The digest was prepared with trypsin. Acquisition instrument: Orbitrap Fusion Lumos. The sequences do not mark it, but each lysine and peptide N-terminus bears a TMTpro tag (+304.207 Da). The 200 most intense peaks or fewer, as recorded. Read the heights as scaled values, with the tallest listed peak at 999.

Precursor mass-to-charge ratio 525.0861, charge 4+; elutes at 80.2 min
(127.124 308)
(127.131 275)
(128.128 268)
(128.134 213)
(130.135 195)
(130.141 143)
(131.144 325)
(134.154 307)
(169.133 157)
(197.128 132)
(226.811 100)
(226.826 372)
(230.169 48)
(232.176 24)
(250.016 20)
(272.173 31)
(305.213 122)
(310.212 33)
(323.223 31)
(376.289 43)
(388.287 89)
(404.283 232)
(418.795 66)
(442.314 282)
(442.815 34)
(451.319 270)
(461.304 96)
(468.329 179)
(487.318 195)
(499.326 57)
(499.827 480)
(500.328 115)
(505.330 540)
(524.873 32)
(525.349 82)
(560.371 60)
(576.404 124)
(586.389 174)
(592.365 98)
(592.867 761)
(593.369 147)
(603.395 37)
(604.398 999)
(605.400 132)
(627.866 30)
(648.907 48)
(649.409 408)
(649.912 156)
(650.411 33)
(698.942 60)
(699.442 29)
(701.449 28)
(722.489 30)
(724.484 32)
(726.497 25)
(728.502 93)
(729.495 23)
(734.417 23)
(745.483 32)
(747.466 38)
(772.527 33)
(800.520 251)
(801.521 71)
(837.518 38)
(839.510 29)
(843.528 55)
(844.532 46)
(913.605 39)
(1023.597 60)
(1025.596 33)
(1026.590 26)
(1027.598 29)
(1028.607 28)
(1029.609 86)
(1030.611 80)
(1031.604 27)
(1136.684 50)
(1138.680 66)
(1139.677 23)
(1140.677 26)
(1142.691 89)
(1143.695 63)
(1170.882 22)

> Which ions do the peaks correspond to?
451.319 y1 +K, 442.314 y2^2 +K, 499.827 y3^2 +D, 592.867 y4^2 +W, 649.409 y5^2 +L, 698.942 y6^2 +V, 747.466 y7^2 +P, 404.283 b1 +V, 505.330 b2 +T, 604.398 b3 +V, 701.449 b4 +P, 800.520 b5 +V, 913.605 b6 +L, 487.318 b2-H2O, 586.389 b3-H2O, 376.289 a1, 576.404 a3, 772.527 a5, 169.133 internal VP-CO, 197.128 internal VP, 310.212 internal PVL, 734.417 internal WDK, 305.213 cleaved tag, 127.124 reporter, 127.131 reporter, 128.128 reporter, 128.134 reporter, 130.135 reporter, 130.141 reporter, 131.144 reporter, 134.154 reporter, 442.815 y2^2 M+1, 500.328 y3^2 M+1, 593.369 y4^2 M+1, 605.400 b3 M+1, 649.912 y5^2 M+1, 650.411 y5^2 M+2, 699.442 y6^2 M+1, 801.521 b5 M+1

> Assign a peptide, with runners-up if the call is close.
VTVPVLWDKK [99%]

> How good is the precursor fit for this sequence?
m/z (calc) = 525.0868; error = -1.3 ppm.